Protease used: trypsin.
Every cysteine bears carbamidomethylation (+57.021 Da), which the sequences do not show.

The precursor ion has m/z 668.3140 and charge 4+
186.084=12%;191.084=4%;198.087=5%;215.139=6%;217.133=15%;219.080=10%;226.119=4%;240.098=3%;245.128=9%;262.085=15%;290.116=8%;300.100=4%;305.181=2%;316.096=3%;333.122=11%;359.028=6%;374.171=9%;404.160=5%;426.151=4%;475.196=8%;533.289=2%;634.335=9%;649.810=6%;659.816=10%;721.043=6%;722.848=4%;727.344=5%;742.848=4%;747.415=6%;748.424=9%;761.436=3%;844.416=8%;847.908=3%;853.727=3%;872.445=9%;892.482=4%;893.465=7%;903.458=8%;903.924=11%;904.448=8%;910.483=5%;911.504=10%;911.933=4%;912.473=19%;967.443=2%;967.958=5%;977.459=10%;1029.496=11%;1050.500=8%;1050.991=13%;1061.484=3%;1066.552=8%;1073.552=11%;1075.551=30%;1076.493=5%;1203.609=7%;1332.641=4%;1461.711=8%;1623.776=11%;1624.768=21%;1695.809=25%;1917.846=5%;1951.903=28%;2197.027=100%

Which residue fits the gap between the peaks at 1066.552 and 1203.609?
The gap amounts to 137.057; the matching residue is histidine (H) at residue mass 137.059.

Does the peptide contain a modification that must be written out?
Reportable modification: yes; oxidation on M3.

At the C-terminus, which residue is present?
Residue: lysine (K).

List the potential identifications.
NAM[Oxidation]AAPFEQAYQEHYALREEASK (confidence 99%)

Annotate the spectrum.
186.084 -> b2, 305.181 -> y3, 316.096 -> b3-17, 333.122 -> b3, 404.160 -> b4, 475.196 -> b5, 847.908 -> y14(2+), 911.933 -> y15(2+), 967.958 -> y16-17(2+), 1066.552 -> y9, 1203.609 -> y10, 1332.641 -> y11, 1623.776 -> y13, 1624.768 -> y13 isotope, 1951.903 -> y16
Probable co-eluting peptide: NM[Oxidation]YYITGESIK (2+), giving 262.085 -> b2, 533.289 -> y5, 634.335 -> y6, 910.483 -> y8, 1073.552 -> y9